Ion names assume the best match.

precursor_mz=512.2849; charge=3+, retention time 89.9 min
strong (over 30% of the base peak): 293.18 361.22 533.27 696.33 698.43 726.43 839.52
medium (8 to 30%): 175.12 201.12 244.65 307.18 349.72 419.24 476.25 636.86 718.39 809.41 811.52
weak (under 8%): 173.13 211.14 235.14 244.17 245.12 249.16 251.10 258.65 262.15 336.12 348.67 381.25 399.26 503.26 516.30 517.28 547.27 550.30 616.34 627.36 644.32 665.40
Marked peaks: y1 (175.12), y2 (262.15), y3 (361.22), y4 (476.25), y5 (533.27), y6 (696.33), y6 2+ (348.67), y7 (809.41), y11 2+ (636.86), y12 2+ (718.39), b3 (419.24), b4 2+ (258.65), b5 2+ (307.18), b6 (726.43), b7 (839.52), y2-NH3 (245.12), a2 (235.14), a6 (698.43), int. PI (211.14), int. YGD (336.12)
Possible sequences:
* VYRPPIIYGDVSR (prob. 99%)
Molecular formula: C71H111N19O19
Calculated mass: 1533.8304 Da
Share of listed intensity explained: 76%
Bond coverage: 12 of 12

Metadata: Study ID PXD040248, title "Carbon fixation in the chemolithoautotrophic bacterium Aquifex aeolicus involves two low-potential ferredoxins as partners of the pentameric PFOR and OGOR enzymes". Sample: Aquifex aeolicus. Recorded for this sample: strain: VF5; material: cells; medium: SME mineral medium with thiosulfate under H2/CO2; time: late exponential phase; extract: total protein extract (5% SDS), S-Trap digestion. For digestion, trypsin was used. MS instrument: Q Exactive | fragmentation: HCD.